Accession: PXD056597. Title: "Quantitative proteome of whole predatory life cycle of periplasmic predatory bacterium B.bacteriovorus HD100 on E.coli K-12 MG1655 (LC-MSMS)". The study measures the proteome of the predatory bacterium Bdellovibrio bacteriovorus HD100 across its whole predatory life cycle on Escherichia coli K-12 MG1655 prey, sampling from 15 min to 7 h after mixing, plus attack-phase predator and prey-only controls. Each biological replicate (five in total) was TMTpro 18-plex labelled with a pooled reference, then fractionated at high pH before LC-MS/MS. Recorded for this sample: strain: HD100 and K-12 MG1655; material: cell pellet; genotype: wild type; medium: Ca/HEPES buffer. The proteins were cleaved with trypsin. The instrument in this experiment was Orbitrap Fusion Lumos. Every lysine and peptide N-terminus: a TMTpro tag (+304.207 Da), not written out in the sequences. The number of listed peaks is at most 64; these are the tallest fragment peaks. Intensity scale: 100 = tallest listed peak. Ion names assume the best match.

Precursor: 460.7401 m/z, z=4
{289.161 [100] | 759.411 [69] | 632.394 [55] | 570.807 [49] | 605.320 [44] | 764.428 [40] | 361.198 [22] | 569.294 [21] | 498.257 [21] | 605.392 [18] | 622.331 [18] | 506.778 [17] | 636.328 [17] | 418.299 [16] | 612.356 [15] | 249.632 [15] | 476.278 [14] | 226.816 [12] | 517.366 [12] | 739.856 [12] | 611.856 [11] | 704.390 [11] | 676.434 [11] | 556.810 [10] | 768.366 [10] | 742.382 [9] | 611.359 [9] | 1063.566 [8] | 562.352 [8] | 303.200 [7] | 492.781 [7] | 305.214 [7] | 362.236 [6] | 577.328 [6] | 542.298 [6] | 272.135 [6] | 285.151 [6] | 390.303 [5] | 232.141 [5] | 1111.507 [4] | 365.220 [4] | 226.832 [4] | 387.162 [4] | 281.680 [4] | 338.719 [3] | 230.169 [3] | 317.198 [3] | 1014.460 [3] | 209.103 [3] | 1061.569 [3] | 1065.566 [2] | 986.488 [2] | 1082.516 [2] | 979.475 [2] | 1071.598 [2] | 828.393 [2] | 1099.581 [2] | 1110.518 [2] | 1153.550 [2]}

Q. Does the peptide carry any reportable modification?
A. The answer is no.

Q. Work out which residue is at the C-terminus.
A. Arginine, R.

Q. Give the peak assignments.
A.
361.198 → y2 +WR
498.257 → y3 +H
249.632 → y3^2
569.294 → y4 +A
285.151 → y4^2
828.393 → y7 +AGM
1014.460 → y9 +GE
1111.507 → y10 +P
739.856 → y13^2 +PNR
362.236 → b1 +G
365.220 → b4^2 +PNR
506.778 → b7^2 +PGE
542.298 → b8^2 +A
570.807 → b9^2 +G
636.328 → b10^2 +M
1065.566 → b8-18
305.214 → tag ion

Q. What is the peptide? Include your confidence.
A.
1. GPNRPGEAGMAHWR [98%]

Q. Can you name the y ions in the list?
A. y2, y3, y4, y7, y9, y10 and y13.

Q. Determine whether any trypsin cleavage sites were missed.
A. Missed cleavages: none.

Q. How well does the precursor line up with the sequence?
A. The expected m/z is 460.7394, making the error +1.6 ppm.

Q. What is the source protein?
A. Probable potassium transport system protein Kup (kup, Q6MLL0), residues 622 to 635.